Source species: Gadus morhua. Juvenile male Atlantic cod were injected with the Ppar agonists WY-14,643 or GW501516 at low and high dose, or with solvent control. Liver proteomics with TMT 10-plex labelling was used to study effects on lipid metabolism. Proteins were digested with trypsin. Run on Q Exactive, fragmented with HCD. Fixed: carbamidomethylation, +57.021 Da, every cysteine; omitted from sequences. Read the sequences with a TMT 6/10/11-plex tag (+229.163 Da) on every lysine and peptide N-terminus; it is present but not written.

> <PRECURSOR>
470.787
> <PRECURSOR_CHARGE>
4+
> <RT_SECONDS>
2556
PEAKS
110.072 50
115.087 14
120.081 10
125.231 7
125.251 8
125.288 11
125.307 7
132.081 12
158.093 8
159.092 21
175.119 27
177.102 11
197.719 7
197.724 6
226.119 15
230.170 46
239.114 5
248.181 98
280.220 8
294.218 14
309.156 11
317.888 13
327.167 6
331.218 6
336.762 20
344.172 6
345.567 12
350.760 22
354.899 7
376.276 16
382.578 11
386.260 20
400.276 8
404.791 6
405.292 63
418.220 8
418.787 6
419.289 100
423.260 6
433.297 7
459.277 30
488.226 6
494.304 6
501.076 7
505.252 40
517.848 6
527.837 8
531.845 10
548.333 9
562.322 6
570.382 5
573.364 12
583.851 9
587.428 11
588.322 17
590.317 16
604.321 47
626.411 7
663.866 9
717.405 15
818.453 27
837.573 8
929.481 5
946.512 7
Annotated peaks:
110.07 immonium H
158.09 y1-NH3
159.09 immonium W
175.12 y1
226.12 internal-PQ
230.17 whole tag
294.22 b1++
309.16 internal-PQT-H2O
327.17 internal-PQT
344.17 y2-NH3
350.76 b2++
354.90 b5+++
418.22 y3
419.29 b3++
488.23 y4-NH3
505.25 y4
531.85 b5++
573.36 b6-H2O++
587.43 b1
604.32 y5
717.41 y6
818.45 y7
837.57 b3
929.48 y8-NH3
946.51 y8
Peptide call: KIHPQTIVSGWR 99%
Modifications: only the fixed ones
Bonds covered: 10 of 11
Protein match: T-complex protein 1 subunit beta (cct2, A0ABZ3NPL9)
Position in protein: 98-109
Species: Gadus morhua
Neutral mass: 1879.119 Da